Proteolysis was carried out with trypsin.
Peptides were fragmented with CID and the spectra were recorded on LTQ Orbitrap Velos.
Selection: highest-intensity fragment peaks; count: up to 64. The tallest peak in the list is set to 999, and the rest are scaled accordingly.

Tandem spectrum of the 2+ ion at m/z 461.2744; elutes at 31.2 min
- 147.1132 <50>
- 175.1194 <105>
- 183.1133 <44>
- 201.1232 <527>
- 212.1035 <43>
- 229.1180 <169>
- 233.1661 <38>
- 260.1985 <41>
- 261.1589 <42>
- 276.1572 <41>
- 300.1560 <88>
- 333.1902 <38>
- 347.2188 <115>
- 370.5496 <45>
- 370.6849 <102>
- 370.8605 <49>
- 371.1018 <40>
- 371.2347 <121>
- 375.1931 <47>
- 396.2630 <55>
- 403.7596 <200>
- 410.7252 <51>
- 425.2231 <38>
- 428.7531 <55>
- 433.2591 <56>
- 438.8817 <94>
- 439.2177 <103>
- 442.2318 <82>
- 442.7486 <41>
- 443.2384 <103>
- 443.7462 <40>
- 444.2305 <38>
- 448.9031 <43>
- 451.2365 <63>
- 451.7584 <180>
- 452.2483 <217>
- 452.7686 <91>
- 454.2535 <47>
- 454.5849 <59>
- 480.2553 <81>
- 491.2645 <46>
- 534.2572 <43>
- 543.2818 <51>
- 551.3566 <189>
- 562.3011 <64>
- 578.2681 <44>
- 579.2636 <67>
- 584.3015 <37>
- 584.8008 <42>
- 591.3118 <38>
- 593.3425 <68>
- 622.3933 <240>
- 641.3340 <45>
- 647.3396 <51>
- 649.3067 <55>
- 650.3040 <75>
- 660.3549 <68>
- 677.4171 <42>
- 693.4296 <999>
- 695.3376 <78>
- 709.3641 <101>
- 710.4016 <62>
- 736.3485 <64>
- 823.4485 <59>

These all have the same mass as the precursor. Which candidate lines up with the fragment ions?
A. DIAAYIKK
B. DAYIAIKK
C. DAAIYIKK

A: DIAAYIKK. Match counts for b and y ions: 10 for A, 4 for B and 5 for C.

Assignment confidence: very high
Peak identities: 147.1132 = y1, 201.1232 = a2, 229.1180 = b2, 300.1560 = b3, 347.2188 = y6^2+, 403.7596 = y7^2+, 534.2572 = b5, 551.3566 = y4, 622.3933 = y5, 647.3396 = b6, 693.4296 = y6